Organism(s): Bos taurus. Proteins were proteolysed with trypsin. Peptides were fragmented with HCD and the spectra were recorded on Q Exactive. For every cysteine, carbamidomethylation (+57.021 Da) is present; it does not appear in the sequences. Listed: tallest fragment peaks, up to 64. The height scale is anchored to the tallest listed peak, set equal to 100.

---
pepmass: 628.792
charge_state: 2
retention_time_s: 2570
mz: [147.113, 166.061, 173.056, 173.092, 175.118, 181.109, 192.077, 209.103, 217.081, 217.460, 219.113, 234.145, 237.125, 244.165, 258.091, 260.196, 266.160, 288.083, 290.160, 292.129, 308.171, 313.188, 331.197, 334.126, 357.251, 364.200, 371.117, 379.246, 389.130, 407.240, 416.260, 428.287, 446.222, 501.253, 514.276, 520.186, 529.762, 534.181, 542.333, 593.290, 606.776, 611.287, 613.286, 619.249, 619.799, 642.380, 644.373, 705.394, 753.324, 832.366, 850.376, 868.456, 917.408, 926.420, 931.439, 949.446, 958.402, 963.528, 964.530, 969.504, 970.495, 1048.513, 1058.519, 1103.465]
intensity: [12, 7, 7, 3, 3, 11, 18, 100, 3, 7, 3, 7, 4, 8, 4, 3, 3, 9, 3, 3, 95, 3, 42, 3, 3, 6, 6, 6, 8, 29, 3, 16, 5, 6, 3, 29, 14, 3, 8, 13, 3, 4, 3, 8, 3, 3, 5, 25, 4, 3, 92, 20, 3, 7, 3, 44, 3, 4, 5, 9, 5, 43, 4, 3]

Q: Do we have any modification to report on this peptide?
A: No modification to report.

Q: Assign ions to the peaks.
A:
m/z 147.113: y1
m/z 260.196: y2
m/z 428.287: y4
m/z 542.333: y5
m/z 705.394: y6
m/z 868.456: y7
m/z 969.504: y8
m/z 173.056: b2
m/z 288.083: b3
m/z 389.130: b4
m/z 371.117: b4-H2O
m/z 534.181: b5-H2O

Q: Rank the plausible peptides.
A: DGDTYYNPALK (high)

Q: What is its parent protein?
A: Ig-like domain-containing protein (A0A3Q1M667), residues 73 to 83.

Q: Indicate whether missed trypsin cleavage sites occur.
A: No.

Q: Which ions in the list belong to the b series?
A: b2, b3 and b4.

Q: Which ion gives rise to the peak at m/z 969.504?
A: The signal at m/z 969.504 corresponds to y8, namely the last 8 residues (TYYNPALK), charge 1+.